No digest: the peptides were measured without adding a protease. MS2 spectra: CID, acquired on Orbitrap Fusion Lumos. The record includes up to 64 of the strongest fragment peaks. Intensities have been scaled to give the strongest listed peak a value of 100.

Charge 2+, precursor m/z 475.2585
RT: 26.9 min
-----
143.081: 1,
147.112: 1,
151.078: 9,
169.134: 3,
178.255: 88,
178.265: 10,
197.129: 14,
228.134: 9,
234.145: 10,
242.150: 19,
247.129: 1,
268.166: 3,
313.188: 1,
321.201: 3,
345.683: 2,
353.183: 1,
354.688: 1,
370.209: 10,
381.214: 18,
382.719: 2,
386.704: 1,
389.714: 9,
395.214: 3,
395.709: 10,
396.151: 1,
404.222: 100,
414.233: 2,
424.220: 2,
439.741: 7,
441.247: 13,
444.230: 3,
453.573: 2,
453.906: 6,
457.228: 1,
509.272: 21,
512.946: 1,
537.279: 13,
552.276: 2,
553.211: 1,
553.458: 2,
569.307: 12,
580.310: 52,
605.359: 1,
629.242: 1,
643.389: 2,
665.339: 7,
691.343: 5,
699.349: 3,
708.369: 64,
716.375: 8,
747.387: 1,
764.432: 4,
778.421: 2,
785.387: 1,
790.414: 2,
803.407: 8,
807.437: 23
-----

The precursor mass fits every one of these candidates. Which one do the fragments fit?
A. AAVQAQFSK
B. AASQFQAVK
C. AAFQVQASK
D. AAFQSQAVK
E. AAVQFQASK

Candidate A, AAVQAQFSK.

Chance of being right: 0.99
Fragment annotation:
- y1 +K, 147.11
- y2 +S, 234.15
- y3 +F, 381.21
- y4 +Q, 509.27
- y5 +A, 580.31
- y6 +Q, 708.37
- y6 2+, 354.69
- y7 +V, 807.44
- y7 2+, 404.22
- y8 2+ +A, 439.74
- b2 +AA, 143.08
- b3 +V, 242.15
- b4 +Q, 370.21
- b5 +A, 441.25
- b6 +Q, 569.31
- b7 +F, 716.38
- b8 +S, 803.41
- y6-NH3, 691.34
- y6-H2O 2+, 345.68
- y7-NH3, 790.41
- y7-H2O 2+, 395.21
- y7-NH3 2+, 395.71
- b4-NH3, 353.18
- b5-NH3, 424.22
- b6-NH3, 552.28
- b7-NH3, 699.35
- internal-VQ, 228.13
Looks chimeric with: ATIQGAYAR, 2+, precursor 475.76. Ions: b4 414.23, y5 537.28, y6 665.34, y7 778.42